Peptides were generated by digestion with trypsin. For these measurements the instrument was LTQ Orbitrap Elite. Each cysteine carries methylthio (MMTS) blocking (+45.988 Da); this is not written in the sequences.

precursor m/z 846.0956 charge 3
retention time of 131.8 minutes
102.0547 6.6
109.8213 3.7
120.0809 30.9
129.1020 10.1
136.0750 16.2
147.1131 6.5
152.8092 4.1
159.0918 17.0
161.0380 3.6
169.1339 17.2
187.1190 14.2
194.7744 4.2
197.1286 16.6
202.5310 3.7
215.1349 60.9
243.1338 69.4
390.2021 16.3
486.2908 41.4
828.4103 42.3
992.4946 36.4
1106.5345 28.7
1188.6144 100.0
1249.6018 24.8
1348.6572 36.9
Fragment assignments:
* 147.1131 = y1
* 486.2908 = y4
* 992.4946 = y8
* 1188.6144 = y10
* 243.1338 = b2
* 390.2021 = b3
* 1249.6018 = b10
* 1348.6572 = b11
* 129.1020 = y1-H2O
* 169.1339 = int VP-CO
* 197.1286 = int VP
* 102.0547 = immonium E
* 120.0809 = immonium F
* 136.0750 = immonium Y
Assignment: LEFMDLYSHLVPVYDVEPLEK [low]; IEFMDLYSHLVPVYDVEPLEK [low]
Leucine and isoleucine cannot be told apart here.
Neutral mass: 2535.265 Da